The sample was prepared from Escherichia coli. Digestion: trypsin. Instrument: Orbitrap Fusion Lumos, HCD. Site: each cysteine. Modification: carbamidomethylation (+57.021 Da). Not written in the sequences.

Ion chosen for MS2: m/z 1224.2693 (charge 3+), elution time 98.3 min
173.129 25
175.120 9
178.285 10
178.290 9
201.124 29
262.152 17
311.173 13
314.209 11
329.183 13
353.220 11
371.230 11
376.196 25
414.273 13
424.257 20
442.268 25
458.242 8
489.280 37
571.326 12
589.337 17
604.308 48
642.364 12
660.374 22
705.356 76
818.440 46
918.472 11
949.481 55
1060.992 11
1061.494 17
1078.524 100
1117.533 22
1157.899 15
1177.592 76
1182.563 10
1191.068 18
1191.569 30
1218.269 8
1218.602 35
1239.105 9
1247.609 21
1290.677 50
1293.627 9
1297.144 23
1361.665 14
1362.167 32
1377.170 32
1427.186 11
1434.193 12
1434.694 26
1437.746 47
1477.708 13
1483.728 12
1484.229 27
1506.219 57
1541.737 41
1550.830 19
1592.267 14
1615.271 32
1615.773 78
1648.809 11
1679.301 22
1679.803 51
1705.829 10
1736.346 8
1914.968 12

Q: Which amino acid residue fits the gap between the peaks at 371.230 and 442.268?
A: The gap equals 71.038 and corresponds to alanine (A), which has a residue mass of 71.037.

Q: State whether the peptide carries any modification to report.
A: No.

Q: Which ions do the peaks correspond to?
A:
ion	m/z
a2	173.13
y1	175.12
b2	201.12
y2	262.15
b3	314.21
b4-H2O	353.22
b4	371.23
y3	376.20
a5	414.27
b5-H2O	424.26
b5	442.27
y4	489.28
b6-H2O	571.33
b6	589.34
y5	604.31
b7-H2O	642.36
b7	660.37
y6	705.36
y7	818.44
b10	918.47
y8	949.48
b22 2+	1060.99
y9-NH3	1061.49
y9	1078.52
b23 2+	1117.53
y10	1177.59
b24-NH3 2+	1182.56
b24 2+	1191.07
b24 2+ iso1	1191.57
p-H2O 3+	1218.27
p-NH3 3+	1218.60
b25-NH3 2+	1239.11
b25 2+	1247.61
y11	1290.68
b26 2+	1297.14
b27 2+	1361.67
b27 2+ iso1	1362.17
y25 2+	1377.17
b28 2+	1427.19
y26 2+	1434.19
y26 2+ iso1	1434.69
y12	1437.75
y27 2+	1477.71
b29 2+	1483.73
b29 2+ iso1	1484.23
y28 2+	1506.22
y29 2+	1541.74
y13	1550.83
y30 2+	1615.27
y30 2+ iso1	1615.77
y32 2+	1679.30
y32 2+ iso1	1679.80
y17	1914.97

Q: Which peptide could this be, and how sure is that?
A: SLIGAFAGSNPAAFHAEDGSGYLFLVEMLTDLNSR
Probability: 0.99
Other possibilities: none close

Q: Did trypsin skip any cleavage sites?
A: None present.

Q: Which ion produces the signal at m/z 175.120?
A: The peak at m/z 175.120 comes from y1, that is, the last residue (R), charge 1+.